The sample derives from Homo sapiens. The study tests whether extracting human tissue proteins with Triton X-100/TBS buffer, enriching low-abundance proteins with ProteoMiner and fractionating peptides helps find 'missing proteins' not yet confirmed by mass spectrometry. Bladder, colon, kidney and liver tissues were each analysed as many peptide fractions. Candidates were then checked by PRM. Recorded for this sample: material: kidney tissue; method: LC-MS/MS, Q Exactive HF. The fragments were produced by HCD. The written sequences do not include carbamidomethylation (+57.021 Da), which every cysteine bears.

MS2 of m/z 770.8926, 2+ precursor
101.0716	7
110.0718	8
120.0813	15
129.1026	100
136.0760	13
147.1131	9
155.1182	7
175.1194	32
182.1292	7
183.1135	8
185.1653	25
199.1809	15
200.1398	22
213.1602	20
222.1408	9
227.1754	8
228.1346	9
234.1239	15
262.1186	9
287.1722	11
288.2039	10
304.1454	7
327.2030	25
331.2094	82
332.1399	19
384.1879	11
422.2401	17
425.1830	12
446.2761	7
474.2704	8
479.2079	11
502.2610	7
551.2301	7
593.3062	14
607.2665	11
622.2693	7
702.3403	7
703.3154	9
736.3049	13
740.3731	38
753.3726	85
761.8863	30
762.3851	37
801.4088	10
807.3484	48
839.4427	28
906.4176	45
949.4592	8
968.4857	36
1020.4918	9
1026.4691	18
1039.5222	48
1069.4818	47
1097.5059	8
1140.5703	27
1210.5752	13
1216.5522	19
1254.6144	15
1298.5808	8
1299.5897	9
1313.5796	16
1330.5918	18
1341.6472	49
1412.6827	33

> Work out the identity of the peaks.
y1+ +R = 175.1194, y3+ +GV = 331.2094, y5+ +FD = 593.3062, y6+ +F = 740.3731, y7+ +V = 839.4427, y8+ +E = 968.4857, y9+ +A = 1039.5222, y10+ +T = 1140.5703, y11+ +N = 1254.6144, y12+ +S = 1341.6472, y13+ +A = 1412.6827, b2+ +KA = 200.1398, b3+ +S = 287.1722, b5+ +NT = 502.2610, b7+ +AE = 702.3403, b8+ +V = 801.4088, b11+ +FFD = 1210.5752, b2-H2O+ = 182.1292, b2-NH3+ = 183.1135, b4-NH3+ = 384.1879, a5+ = 474.2704, prec-H2O++ = 761.8863, prec-NH3++ = 762.3851, imm F = 120.0813

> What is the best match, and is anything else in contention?
1. KASNTAEVFFDGVR, probability 0.99

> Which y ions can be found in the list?
y1, y3, y5, y6, y7, y8, y9, y10, y11, y12 and y13.